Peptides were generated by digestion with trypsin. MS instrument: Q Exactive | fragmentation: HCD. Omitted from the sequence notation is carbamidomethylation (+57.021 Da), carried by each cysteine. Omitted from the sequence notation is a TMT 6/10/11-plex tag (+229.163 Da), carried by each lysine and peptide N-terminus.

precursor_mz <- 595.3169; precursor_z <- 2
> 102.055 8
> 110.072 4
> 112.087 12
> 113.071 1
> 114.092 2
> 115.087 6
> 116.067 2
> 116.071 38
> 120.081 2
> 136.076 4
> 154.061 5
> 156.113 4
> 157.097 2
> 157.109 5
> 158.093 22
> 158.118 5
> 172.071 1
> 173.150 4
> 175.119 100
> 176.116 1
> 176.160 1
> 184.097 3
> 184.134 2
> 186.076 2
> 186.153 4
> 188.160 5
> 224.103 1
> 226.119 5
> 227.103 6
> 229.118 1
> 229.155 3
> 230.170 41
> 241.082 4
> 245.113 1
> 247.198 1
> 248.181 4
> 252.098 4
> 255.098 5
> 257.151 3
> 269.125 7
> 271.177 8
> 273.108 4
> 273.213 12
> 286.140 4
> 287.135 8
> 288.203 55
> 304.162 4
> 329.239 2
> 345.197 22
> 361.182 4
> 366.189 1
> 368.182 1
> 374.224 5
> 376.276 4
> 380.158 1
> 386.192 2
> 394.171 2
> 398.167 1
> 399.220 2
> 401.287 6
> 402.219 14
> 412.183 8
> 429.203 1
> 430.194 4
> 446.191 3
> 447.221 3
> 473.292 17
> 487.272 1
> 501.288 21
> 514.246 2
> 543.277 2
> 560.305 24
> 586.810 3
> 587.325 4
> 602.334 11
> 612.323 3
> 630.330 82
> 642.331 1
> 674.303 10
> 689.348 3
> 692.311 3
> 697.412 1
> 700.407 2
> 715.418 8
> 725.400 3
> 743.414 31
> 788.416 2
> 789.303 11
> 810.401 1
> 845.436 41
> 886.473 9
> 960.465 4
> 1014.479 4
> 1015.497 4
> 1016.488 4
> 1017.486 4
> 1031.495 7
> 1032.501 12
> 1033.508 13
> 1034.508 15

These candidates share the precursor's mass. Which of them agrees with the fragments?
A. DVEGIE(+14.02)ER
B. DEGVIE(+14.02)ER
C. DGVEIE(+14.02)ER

C, namely DGVEIE(+14.02)ER. Looking at matched b and y ions, we get 10 for A, 10 for B and 13 for C.

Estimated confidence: very likely
Peak labels:
- 102.055: imm. E
- 112.087: imm. R-NH3
- 157.097: int GV
- 157.109: y_1-H2O
- 158.093: y_1-NH3
- 175.119: y_1
- 229.118: int VE
- 229.155: int IE(+14.02)-CO
- 230.170: whole tag
- 245.113: int E(+14.02)E-CO
- 255.098: int E(+14.02)E-H2O
- 257.151: int IE(+14.02)
- 273.108: int E(+14.02)E
- 286.140: int GVE
- 287.135: y_2-NH3
- 304.162: y_2
- 345.197: b_1
- 368.182: int EIE(+14.02)-H2O
- 374.224: a_2
- 386.192: int EIE(+14.02)
- 402.219: b_2
- 430.194: y_3-NH3
- 447.221: y_3
- 473.292: a_3
- 501.288: b_3
- 543.277: y_4-NH3
- 560.305: y_4
- 586.810: precursor-NH3++
- 602.334: a_4
- 612.323: b_4-H2O
- 630.330: b_4
- 689.348: y_5
- 715.418: a_5
- 725.400: b_5-H2O
- 743.414: b_5
- 788.416: y_6
- 845.436: y_7
- 886.473: b_6